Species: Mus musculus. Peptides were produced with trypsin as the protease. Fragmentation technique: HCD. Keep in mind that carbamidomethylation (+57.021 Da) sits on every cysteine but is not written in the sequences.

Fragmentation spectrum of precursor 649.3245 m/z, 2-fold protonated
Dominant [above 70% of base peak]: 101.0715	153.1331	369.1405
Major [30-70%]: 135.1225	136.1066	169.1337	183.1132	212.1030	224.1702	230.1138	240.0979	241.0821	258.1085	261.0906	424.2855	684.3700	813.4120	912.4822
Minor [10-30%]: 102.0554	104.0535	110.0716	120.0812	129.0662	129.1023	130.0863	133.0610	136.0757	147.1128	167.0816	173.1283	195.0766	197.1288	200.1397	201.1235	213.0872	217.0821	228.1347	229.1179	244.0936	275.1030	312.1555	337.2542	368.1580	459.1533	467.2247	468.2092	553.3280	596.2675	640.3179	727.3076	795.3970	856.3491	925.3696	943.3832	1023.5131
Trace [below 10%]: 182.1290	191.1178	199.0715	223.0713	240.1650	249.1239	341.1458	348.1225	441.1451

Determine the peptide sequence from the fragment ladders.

Precursor record: m/z 649.3245 | charge 2+ | neutral mass 1296.634 Da.

y-ion ladder, read starting at the C-terminus, from H2O plus a proton (19.018):
y1 153.1331: +134.1153 = K(+6.02)
y2 224.1702: +71.0371 = A
y3 337.2542: +113.0840 = L/I
y4 424.2855: +87.0313 = S
y5 553.3280: +129.0425 = E
y6 684.3700: +131.0420 = M
y7 813.4120: +129.0420 = E
y8 912.4822: +99.0702 = V
What remains between the final y ion and the whole peptide (MH+)? 385.16 = an unresolved gap

Reading, N- to C-terminus: <385.16>VEMESLAK(+6.02) (unresolved stretches are given as masses). Each L may be isoleucine.

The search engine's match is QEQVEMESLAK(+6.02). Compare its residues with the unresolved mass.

385.16 = QEQ (calculated 385.160)
The peptide's calculated mass is 1296.633 Da.

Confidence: 99%
Interpreted peaks:
153.13,y_1
224.17,y_2
337.25,y_3
424.29,y_4
553.33,y_5
684.37,y_6
813.41,y_7
912.48,y_8
258.11,b_2
135.12,y_1-H2O
136.11,y_1-NH3
795.40,y_7-H2O
1023.51,y_9-NH3
240.10,b_2-H2O
241.08,b_2-NH3
368.16,b_3-H2O
369.14,b_3-NH3
467.22,b_4-H2O
468.21,b_4-NH3
596.27,b_5-H2O
727.31,b_6-H2O
856.35,b_7-H2O
943.38,b_8-H2O
101.07,a_1
230.11,a_2
640.32,precursor-H2O^2
173.13,int SL-CO
183.11,int SL-H2O
199.07,int ES-H2O
200.14,int QV-CO
201.12,int SL
217.08,int ES
228.13,int QV
229.12,int VE
261.09,int EM
348.12,int MES
102.06,imm E
104.05,imm M